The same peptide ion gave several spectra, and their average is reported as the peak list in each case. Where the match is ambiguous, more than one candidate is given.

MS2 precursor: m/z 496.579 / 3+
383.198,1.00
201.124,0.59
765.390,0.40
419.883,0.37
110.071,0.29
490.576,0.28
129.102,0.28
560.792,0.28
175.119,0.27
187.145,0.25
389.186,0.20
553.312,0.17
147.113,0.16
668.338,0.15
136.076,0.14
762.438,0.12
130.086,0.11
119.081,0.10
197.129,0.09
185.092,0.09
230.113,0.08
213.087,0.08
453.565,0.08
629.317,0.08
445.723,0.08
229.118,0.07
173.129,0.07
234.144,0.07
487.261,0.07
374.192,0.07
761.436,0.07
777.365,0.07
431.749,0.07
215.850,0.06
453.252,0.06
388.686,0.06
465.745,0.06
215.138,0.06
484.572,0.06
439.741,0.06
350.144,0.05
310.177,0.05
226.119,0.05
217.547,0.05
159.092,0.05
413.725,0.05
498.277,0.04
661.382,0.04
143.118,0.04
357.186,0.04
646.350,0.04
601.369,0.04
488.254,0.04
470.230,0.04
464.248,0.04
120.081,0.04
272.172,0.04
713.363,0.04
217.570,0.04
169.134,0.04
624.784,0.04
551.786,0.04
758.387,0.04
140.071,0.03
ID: ETHEEYALSRPR [fairly high]
Molecular formula: C63H98N20O22
Matched intensity: 29%
Species: Escherichia coli
Assignments: 110.071 = imm. H; 136.076 = imm. Y; 175.119 = y1; 213.087 = b2-18; 272.172 = y2; 350.144 = b3-18; 374.192 = y9(3+); 419.883 = y10(3+); 431.749 = y7(2+); 453.565 = y11(3+); 487.261 = y8-18(2+); 490.576 = p-18(3+); 498.277 = y4-17; 551.786 = y9-18(2+); 560.792 = y9(2+); 629.317 = y10(2+)

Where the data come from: The material is from Escherichia coli. How were the ions fragmented? By HCD.